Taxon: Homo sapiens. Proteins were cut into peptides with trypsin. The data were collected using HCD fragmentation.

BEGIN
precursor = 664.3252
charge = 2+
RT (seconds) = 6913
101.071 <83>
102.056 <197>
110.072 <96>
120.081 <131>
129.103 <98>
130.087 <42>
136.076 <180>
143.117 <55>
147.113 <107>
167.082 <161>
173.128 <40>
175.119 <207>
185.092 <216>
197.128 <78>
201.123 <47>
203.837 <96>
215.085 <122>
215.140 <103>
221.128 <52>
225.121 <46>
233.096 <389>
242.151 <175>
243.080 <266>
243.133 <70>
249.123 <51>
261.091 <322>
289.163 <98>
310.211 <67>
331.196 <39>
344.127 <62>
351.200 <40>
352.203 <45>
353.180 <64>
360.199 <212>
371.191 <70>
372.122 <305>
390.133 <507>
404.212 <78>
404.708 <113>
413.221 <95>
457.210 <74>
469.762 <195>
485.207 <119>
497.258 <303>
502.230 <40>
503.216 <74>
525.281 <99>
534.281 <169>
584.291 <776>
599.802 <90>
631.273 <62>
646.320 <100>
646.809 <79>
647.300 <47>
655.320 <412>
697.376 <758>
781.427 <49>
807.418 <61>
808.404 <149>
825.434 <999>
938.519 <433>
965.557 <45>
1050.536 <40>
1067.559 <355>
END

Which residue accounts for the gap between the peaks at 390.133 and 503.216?
Between the peaks lies a gap of 113.083, matching leucine or isoleucine (L/I), for which the residue mass is 113.084.

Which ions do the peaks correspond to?
101.07: imm Q
102.06: a1
110.07: imm H
173.13: internal LS-CO
175.12: y1
201.12: internal LS
215.14: internal EI-CO
225.12: internal EI-H2O
233.10: a2
242.15: internal IQ
243.08: b2-H2O
243.13: internal EI
261.09: b2
289.16: y2
353.18: internal EIQ-H2O
360.20: y3
371.19: internal EIQ
372.12: b3-H2O
390.13: b3
404.21: y7-H2O^2
404.71: y7-NH3^2
413.22: y7^2
469.76: y8^2
485.21: b4-H2O
497.26: y4
502.23: internal MEIQ
503.22: b4
525.28: y9-H2O^2
534.28: y9^2
584.29: y5
599.80: y10^2
631.27: b5
655.32: precursor-H2O^2
697.38: y6
807.42: y7-H2O
808.40: y7-NH3
825.43: y7
938.52: y8
1050.54: y9-NH3
1067.56: y9

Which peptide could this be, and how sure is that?
EMEIQLSHANR 0.99

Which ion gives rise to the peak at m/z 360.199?
m/z 360.199 is y3: the last 3 residues (ANR), charge 1+.

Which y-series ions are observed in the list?
y1, y2, y3, y4, y5, y6, y7, y8, y9 and y10.